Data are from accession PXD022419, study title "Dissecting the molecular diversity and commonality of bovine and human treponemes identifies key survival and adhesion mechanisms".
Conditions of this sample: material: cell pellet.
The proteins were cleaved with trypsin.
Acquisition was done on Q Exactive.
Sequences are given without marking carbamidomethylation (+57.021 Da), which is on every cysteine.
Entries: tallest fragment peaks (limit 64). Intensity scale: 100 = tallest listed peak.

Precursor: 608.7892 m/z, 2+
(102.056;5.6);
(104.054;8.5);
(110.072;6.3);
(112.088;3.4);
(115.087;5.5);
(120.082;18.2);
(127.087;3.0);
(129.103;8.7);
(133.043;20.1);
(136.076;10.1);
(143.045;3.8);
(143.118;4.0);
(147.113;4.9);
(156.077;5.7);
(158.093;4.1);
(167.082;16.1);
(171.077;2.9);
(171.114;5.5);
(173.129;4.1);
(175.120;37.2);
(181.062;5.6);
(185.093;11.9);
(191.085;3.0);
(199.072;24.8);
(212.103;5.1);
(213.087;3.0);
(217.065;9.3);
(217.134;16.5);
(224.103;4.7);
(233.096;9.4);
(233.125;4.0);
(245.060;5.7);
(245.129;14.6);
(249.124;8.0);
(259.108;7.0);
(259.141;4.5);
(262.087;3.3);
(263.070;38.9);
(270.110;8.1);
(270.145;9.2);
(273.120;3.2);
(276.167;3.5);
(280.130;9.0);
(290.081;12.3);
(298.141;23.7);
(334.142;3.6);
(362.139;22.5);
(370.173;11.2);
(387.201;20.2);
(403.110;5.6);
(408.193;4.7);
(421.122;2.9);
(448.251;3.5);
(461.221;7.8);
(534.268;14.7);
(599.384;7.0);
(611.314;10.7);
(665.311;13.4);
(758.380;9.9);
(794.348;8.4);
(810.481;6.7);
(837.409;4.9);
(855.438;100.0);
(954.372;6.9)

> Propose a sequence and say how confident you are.
M[Oxidation]DVPFYTATR - confident, 99%

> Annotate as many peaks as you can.
104.05 [M immonium], 112.09 [R-NH3 immonium], 120.08 [F immonium], 136.08 [Y immonium], 158.09 [y1-NH3], 175.12 [y1], 199.07 [b2-CH4SO], 217.13 [internal-PF-CO], 245.06 [b2-H2O], 245.13 [internal-PF], 259.14 [y2-NH3], 263.07 [b2], 276.17 [y2], 298.14 [b3-CH4SO], 334.14 [a3], 362.14 [b3], 408.19 [internal-PFY], 448.25 [y4], 611.31 [y5], 758.38 [y6], 855.44 [y7]
Another precursor seems to contribute: EMCEMFPDR (2+), giving 387.20 [y3], 421.12 [b3], 534.27 [y4], 665.31 [y5], 794.35 [y6]